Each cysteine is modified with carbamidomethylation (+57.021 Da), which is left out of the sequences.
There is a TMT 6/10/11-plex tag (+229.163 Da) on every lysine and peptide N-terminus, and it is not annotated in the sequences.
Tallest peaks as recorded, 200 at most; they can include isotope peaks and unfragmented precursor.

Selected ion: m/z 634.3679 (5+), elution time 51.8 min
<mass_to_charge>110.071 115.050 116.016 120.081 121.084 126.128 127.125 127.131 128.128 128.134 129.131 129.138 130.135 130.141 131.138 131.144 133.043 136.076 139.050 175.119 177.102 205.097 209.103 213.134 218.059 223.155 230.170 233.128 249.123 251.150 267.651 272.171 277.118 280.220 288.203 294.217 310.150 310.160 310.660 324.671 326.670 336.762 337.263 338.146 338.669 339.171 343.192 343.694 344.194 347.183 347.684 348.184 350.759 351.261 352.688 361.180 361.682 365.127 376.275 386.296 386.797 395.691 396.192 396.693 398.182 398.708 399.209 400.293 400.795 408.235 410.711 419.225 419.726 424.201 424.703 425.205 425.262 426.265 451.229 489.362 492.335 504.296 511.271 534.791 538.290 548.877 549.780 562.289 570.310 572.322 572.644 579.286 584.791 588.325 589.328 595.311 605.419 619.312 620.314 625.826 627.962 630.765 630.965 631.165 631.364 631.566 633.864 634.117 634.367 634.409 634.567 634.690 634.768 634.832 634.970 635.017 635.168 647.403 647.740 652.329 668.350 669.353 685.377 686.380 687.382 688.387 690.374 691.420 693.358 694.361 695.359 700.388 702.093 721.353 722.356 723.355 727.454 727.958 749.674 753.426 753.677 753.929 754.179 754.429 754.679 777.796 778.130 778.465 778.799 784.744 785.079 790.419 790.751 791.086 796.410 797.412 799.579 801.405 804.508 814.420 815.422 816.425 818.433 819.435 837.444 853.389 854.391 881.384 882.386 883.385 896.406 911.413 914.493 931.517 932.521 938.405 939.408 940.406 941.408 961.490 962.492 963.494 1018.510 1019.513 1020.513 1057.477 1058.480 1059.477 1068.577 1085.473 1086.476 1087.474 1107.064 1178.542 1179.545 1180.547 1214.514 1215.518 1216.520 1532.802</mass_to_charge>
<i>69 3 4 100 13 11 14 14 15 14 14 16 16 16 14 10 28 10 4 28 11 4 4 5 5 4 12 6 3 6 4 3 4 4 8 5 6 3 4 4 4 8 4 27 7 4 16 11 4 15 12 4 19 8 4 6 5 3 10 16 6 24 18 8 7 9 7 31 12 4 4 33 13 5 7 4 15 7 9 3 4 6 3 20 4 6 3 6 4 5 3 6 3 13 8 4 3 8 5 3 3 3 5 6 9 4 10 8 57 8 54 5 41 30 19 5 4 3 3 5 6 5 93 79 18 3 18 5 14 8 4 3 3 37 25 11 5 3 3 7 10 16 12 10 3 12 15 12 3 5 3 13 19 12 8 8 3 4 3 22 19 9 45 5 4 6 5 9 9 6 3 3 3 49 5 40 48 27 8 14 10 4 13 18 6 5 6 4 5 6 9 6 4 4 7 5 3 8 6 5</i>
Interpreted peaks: y1 +R 175.12 | y2 +P 272.17 | y5 +SGR 572.32 | y6 +Q 700.39 | y7 +H 837.44 | y7 2+ 419.23 | y18 3+ 790.42 | b1 2+ +K 294.22 | b2 2+ +L 350.76 | b3 +V 799.58 | b3 2+ 400.29 | b5 2+ +PS 492.34 | b6 2+ +L 548.88 | b7 2+ +L 605.42 | b9 2+ +ED 727.45 | b11 3+ +KE 647.40 | b14 3+ +YLD 777.80 | y7-NH3 2+ 410.71 | precursor-H2O 5+ 630.77 | precursor-NH3 5+ 630.97 | precursor 5+ 634.37 | immonium H 110.07 | immonium Y 136.08 | tag ion 230.17 | reporter 126.13 | reporter 127.13 | reporter 127.13 | reporter 128.13 | reporter 128.13 | reporter 129.13 | reporter 129.14 | reporter 130.14 | reporter 130.14 | reporter 131.14 | reporter 131.14 | b2 2+ isotope 351.26 | b3 2+ isotope 400.80 | y7 2+ isotope 419.73 | precursor-NH3 5+ isotope 631.17 | precursor-NH3 5+ 2nd isotope 631.36 | precursor-NH3 5+ 3rd isotope 631.57 | precursor 5+ isotope 634.57 | precursor 5+ 2nd isotope 634.77 | precursor 5+ 3rd isotope 634.97 | b11 3+ isotope 647.74 | b9 2+ isotope 727.96 | b14 3+ isotope 778.13 | b14 3+ 2nd isotope 778.47 | b14 3+ 3rd isotope 778.80 | y18 3+ isotope 790.75 | y18 3+ 2nd isotope 791.09
Rank 1: KLVPSLLEDKEYLDHQSGRPR
Estimated confidence: 90%
Mass error: -1.3 ppm | Backbone bonds with an ion: 13 of 20 | Protein: Glycine N-acyltransferase-like protein (Gm4952, Q5FW57) | Taxon: Mus musculus | Measured neutral mass: 3166.803 Da | Residues whose order the peaks leave open: P4-S5, E8-D9, K10-E11, Y12-D14, S17-R19

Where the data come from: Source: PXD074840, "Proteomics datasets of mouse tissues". The biological material was derived from Mus musculus. Tissue lysis in RIPA, acetone precipitation, trypsin digestion, TMT11plex labelling, ZIC-HILIC glycopeptide enrichment; Vanquish Neo nanoLC, Orbitrap Exploris 240, DDA stepped HCD. Enzyme: trypsin. Measured on Orbitrap Exploris 240 (HCD).